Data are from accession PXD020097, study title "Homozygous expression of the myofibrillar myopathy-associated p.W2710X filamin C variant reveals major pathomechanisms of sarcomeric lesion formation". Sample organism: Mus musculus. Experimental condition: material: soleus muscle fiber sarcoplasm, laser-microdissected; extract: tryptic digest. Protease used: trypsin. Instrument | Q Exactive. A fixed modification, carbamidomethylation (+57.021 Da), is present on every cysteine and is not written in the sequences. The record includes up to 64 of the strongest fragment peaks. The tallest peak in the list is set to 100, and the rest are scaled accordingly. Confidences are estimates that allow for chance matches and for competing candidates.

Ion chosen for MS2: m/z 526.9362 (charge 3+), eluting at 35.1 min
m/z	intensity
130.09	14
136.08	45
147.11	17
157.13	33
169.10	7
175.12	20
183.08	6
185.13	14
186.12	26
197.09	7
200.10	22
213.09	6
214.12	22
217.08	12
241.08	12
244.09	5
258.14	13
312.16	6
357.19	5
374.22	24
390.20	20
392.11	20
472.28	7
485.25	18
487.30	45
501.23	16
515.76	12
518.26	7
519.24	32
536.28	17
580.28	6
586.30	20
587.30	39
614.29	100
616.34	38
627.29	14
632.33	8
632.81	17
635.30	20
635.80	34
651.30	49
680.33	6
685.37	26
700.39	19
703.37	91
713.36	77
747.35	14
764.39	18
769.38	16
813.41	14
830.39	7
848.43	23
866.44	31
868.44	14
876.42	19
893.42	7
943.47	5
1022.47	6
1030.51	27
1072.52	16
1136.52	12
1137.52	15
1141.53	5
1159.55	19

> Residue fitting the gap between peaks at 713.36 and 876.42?
Here the gap is 163.06, a match for tyrosine (Y) with its residue mass of 163.06.

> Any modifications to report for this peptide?
The answer is no.

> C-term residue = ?
The residue is arginine (R).

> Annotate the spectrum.
y1 at 175.12, y3 at 374.22, y4 at 487.30, y5 at 616.34, y6 at 703.37, y7 at 866.44, b4 at 485.25, b5 at 614.29, b6 at 713.36, b7 at 876.42, y6-H2O at 685.37, y7-H2O at 848.43, a5 at 586.30, internal QA at 200.10, internal SE at 217.08, immonium Y at 136.08

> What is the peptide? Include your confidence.
* ARQEEVYSELQAR [0.98]

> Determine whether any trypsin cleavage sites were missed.
The missed-cleavage count is 1, with no cut after R2.

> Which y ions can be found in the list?
y1, y3, y4, y5, y6 and y7.

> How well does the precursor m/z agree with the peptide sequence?
theoretical_mz=526.9339; error=+4.4 ppm.

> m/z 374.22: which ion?
Peak at m/z 374.22, assigned y3: the last 3 residues (QAR), charge 1+.